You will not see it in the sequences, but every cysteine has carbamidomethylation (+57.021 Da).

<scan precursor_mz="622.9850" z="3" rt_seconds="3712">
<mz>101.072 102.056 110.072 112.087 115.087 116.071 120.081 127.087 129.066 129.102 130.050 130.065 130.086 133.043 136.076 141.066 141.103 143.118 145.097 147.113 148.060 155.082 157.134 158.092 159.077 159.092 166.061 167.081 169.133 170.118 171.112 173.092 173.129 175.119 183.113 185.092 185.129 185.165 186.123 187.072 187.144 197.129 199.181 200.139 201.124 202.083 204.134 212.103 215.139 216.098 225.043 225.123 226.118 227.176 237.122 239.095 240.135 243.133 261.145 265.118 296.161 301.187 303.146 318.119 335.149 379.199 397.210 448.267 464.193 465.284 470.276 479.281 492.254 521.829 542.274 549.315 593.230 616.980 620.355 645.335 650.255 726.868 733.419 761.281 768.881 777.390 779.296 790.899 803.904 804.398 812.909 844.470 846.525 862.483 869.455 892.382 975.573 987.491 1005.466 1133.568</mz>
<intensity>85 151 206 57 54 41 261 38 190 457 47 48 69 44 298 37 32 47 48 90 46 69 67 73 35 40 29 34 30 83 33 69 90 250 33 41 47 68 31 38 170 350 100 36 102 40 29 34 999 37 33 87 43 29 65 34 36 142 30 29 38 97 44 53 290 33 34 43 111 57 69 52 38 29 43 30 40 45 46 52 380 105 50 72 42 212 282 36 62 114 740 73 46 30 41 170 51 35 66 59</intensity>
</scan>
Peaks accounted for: 102.056 is a1; 112.087 is imm(R-NH3); 133.043 is imm(C(cam)); 136.076 is imm(Y); 145.097 is internal-AT-CO; 155.082 is internal-AT-H2O; 157.134 is internal-IA-CO; 158.092 is y1-NH3; 159.077 is internal-EG-CO; 173.092 is internal-AT; 175.119 is y1; 185.129 is internal-IA; 187.072 is internal-EG; 199.181 is internal-LL-CO; 215.139 is a2; 225.123 is b2-H2O; 227.176 is internal-LL; 237.122 is internal-TY-CO; 243.133 is b2; 265.118 is internal-TY; 296.161 is b3-H2O; 318.119 is y2-NH3; 335.149 is y2; 397.210 is b4-H2O; 448.267 is internal-YRK; 464.193 is y3; 479.281 is b8-H2O(2+); 492.254 is internal-ATYR; 542.274 is y13(3+); 549.315 is internal-TYRK; 593.230 is y4; 616.980 is prec-H2O(3+); 645.335 is y10(2+); 650.255 is y5; 726.868 is y11(2+); 761.281 is y6-H2O; 768.881 is y12-NH3(2+); 777.390 is y12(2+); 779.296 is y6; 803.904 is y13-H2O(2+); 804.398 is y13-NH3(2+); 812.909 is y13(2+); 844.470 is b7-H2O; 862.483 is b7; 869.455 is y14(2+); 892.382 is y7; 975.573 is b8; 1005.466 is y8; 1133.568 is y9
Candidates:
#1 EIATYRKLLEGEECR [almost certain, 99%]
Modifications: only the fixed ones; Formula: C79H131N23O27S; Theoretical neutral mass: 1865.9305 Da; Precursor error: +1.4 ppm; Explained intensity: 62%; Backbone bonds with an ion: 14 of 14; Observed mass: 1865.933 Da; Order not shown by the fragments: none

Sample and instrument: Material from Homo sapiens was analysed. The sample: material: peripheral blood mononuclear cells; treatment: inflammatory stimulation plus dexamethasone; extract: cytoplasmic proteins. Fragmentation | HCD.